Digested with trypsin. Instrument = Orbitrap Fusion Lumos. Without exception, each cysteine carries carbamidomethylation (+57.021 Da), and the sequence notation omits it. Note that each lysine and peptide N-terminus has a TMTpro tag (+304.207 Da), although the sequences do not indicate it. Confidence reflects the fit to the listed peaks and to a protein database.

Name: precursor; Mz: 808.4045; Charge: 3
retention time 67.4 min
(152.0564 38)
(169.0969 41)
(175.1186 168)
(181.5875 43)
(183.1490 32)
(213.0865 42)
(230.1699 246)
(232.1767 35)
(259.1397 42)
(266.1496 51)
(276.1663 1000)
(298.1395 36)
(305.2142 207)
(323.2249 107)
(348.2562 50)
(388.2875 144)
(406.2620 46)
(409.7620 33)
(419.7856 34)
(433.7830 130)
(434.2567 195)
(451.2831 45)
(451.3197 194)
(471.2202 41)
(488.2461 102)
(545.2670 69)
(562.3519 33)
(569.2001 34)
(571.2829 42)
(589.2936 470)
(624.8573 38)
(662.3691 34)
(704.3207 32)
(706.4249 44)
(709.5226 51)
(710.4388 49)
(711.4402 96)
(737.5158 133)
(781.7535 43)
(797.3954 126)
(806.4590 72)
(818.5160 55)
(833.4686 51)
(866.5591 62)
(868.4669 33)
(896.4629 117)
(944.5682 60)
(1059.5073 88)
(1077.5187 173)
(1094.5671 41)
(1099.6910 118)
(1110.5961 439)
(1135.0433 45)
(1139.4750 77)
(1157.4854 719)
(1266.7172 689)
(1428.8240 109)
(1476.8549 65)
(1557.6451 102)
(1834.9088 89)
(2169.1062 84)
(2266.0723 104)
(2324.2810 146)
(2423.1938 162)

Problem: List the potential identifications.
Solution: {"EKPSTDPLY(ph)DTPDTR": "99%"}

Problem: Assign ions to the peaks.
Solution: 175.1186: y1; 213.0865: int DP; 259.1397: y2-NH3; 276.1663: y2; 305.2142: intact tag; 406.2620: a1; 433.7830: b2²⁺; 434.2567: b1; 471.2202: y4-NH3; 488.2461: y4; 569.2001: int DPLY(ph); 571.2829: y5-H2O; 589.2936: y5; 624.8573: b6-H2O²⁺; 704.3207: y6; 866.5591: b2; 1139.4750: y9-H2O; 1157.4854: y9; 1266.7172: b6; 1476.8549: b8; 1557.6451: y13; 1834.9088: b10; 2423.1938: precursor

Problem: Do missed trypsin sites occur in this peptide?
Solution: Zero missed sites.